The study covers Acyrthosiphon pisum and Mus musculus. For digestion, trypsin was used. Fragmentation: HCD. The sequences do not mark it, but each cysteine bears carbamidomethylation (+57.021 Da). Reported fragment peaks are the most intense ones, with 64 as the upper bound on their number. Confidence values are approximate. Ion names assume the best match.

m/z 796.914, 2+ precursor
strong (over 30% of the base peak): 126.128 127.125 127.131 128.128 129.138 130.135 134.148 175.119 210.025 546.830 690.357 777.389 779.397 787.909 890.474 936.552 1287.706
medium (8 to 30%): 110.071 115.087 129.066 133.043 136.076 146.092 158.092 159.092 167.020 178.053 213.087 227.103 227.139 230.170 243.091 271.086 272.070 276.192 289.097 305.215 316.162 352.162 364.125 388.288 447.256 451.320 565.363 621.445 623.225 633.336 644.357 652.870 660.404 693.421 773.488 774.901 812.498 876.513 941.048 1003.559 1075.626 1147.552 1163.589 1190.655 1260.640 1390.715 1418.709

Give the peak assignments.
175.12	y1 +R
660.40	y6
773.49	y7 +L
936.55	y8 +Y
546.83	y9++ +R
652.87	y11++ +PD
289.10	b2 +QC
1147.55	b9
1260.64	b10 +L
1418.71	b12 +SA
158.09	y1-NH3
316.16	y3-NH3
1075.63	y9-NH3
1190.66	y10-NH3
1287.71	y11-NH3
644.36	y11-NH3++
271.09	b2-H2O
272.07	b2-NH3
1390.72	a12
787.91	prec-H2O++
133.04	C(cam) immonium
136.08	Y immonium

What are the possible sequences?
* QCPDRYLTLLSAR (firm)

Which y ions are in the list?
y1, y6, y7, y8, y9 and y11.